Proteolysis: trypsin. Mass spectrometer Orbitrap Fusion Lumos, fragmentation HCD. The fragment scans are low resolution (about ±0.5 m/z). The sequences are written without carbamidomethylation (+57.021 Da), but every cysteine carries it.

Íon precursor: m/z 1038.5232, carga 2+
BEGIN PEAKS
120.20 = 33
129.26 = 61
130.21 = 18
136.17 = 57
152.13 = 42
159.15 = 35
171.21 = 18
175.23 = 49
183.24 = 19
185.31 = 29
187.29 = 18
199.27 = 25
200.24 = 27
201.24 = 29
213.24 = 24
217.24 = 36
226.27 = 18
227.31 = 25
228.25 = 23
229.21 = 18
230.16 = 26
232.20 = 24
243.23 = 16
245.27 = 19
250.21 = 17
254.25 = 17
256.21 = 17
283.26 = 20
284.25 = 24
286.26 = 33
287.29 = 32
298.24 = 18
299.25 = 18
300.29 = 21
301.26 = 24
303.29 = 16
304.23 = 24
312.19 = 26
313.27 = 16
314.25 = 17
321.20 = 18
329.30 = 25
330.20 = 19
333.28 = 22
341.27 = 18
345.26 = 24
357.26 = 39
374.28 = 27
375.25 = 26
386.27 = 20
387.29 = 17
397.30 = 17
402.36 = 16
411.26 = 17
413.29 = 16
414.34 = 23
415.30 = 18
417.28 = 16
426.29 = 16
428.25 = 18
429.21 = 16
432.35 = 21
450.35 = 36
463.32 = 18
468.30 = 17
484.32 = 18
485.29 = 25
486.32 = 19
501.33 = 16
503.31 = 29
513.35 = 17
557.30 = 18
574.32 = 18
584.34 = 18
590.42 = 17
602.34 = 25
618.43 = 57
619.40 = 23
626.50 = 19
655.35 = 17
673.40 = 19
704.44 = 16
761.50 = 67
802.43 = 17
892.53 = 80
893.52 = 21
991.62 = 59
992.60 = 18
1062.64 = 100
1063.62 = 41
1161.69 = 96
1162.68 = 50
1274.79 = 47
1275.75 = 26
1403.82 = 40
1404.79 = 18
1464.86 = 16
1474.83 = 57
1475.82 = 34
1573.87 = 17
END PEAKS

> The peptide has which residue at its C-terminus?
R = arginine.

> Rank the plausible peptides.
TDSAQVAEIVAVMGNASVASR
ID confidence: confident
Close rivals: nothing close

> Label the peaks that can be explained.
| m/z | ion |
|---|---|
| 175.23 | y1 +R |
| 333.28 | y3 +AS |
| 432.35 | y4 +V |
| 590.42 | y6 +AS |
| 704.44 | y7 +N |
| 761.50 | y8 +G |
| 892.53 | y9 +M |
| 991.62 | y10 +V |
| 1062.64 | y11 +A |
| 1161.69 | y12 +V |
| 1274.79 | y13 +I |
| 1403.82 | y14 +E |
| 1474.83 | y15 +A |
| 1573.87 | y16 +V |
| 217.24 | b2 +TD |
| 304.23 | b3 +S |
| 375.25 | b4 +A |
| 503.31 | b5 +Q |
| 602.34 | b6 +V |
| 673.40 | b7 +A |
| 802.43 | b8 +E |
| 414.34 | y4-18 |
| 501.33 | y5-18 |
| 286.26 | b3-18 |
| 357.26 | b4-18 |
| 485.29 | b5-18 |
| 584.34 | b6-18 |
| 655.35 | b7-18 |
| 574.32 | a6 |
| 893.52 | y9 13C |
| 992.60 | y10 13C |
| 1063.62 | y11 13C |
| 1162.68 | y12 13C |
| 1275.75 | y13 13C |
| 1404.79 | y14 13C |
| 1475.82 | y15 13C |

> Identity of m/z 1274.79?
m/z 1274.79 represents y13, namely the last 13 residues (IVAVMGNASVASR), charge 1+.